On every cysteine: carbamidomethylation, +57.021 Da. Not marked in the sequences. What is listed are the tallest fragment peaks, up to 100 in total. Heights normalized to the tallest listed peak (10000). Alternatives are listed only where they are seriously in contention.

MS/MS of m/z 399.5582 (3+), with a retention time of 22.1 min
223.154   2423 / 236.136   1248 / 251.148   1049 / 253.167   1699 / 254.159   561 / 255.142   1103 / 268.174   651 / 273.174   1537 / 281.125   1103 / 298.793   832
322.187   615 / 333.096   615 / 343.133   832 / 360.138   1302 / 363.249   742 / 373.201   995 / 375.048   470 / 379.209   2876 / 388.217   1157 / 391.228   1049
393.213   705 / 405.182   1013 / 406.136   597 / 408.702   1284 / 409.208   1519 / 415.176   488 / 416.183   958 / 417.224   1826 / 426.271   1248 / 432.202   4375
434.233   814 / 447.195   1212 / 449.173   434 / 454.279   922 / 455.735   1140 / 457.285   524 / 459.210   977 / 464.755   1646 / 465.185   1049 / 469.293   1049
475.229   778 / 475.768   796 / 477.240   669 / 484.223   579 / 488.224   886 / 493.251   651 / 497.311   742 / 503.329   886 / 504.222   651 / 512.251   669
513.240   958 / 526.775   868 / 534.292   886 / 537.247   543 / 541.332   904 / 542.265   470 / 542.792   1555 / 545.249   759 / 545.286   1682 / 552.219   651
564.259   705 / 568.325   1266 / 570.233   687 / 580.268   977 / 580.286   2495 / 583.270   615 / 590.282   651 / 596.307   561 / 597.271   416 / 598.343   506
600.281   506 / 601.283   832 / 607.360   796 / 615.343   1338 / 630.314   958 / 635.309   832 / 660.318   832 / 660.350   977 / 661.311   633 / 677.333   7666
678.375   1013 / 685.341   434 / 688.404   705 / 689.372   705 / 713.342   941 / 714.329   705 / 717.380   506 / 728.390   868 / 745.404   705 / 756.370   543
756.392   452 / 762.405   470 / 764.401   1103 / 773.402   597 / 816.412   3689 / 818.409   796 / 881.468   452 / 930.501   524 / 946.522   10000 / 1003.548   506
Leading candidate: LHLRPSNGFR
How sure: very high
Modifications: none
Elemental formula: C53H85N19O13
Explained intensity: 34%
Bonds covered: 7 of 9
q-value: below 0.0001
From protein: Two-component response regulator (CCNA_03434, A0A0H3CD95)
Protein positions: 238-247
Protein's organism: Caulobacter vibrioides
Order not fixed by the main ion series: L1-H2, F9-R10
Matched peaks:
y2	322.19
y3	379.21
y4	493.25
y5	580.29
y6	677.33
y7^2	417.22
y8	946.52
b2	251.15
y6-NH3	660.32
y7-NH3	816.41
y7-NH3^2	408.70
y8-H2O^2	464.76
a2	223.15
internal-LRPS	454.28

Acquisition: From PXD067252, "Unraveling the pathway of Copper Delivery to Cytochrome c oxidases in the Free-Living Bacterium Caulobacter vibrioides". Sample from Caulobacter vibrioides NA1000. Conditions of this sample: strain: NA1000; material: whole cells. Digestion enzyme: trypsin. Run on timsTOF Pro.